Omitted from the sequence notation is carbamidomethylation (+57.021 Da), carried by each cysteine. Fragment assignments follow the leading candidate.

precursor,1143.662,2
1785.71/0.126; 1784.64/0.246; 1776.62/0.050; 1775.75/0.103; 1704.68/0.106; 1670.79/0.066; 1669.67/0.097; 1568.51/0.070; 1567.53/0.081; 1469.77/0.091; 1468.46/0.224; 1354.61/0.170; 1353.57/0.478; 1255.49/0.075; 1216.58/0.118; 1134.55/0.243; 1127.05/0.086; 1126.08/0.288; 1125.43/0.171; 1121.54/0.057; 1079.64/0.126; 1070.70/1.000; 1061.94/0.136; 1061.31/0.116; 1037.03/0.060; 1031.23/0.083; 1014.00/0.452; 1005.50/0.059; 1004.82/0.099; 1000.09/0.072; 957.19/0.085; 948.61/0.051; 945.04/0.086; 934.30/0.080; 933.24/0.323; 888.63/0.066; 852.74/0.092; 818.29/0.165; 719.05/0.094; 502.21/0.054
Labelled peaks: 502.21 y4 | 1031.23 y9 | 1216.58 y11 +GK | 1353.57 y12 +H | 1468.46 y13 +D | 1567.53 y14 +V | 1704.68 y15 +H | 852.74 y15^2 | 1775.75 y16 +A | 888.63 y16^2 | 945.04 y17^2 +I | 1037.03 y19^2 +AI | 719.05 b7 | 818.29 b8 +V | 933.24 b9 +D | 1255.49 b12 +HGK | 1669.67 b16 | 1784.64 b17 +D | 957.19 b18^2 +E | 1014.00 b19^2 +L | 1070.70 b20^2 or b10 | 1134.55 p-18^2 | 934.30 b9 M+1 | 1354.61 y12 M+1 | 1568.51 y14 M+1 | 1670.79 b16 M+1 | 1776.62 y16 M+1 | 1785.71 b17 M+1
Proposed peptide: NVAIIAHVDHGKTTLVDELLK
How sure: 90%
PTMs: none
Calculated monoisotopic mass: 2285.2743 Da
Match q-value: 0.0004
Protein: Large ribosomal subunit assembly factor BipA (bipA, A0A2T5IRC9)
Species: Trichococcus patagoniensis

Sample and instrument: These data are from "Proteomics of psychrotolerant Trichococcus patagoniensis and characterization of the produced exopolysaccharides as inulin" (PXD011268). The biological source of the sample is Trichococcus patagoniensis. Experimental condition: strain: DSM 18806T; material: cells; treatment: growth at 0 °C; extract: French press lysate, in-gel tryptic digest; fraction: gel slice b. The peptides come from proteins digested with trypsin. Recorded with CID fragmentation (instrument: LTQ Orbitrap). Expect fragment mass errors of up to 0.5 m/z.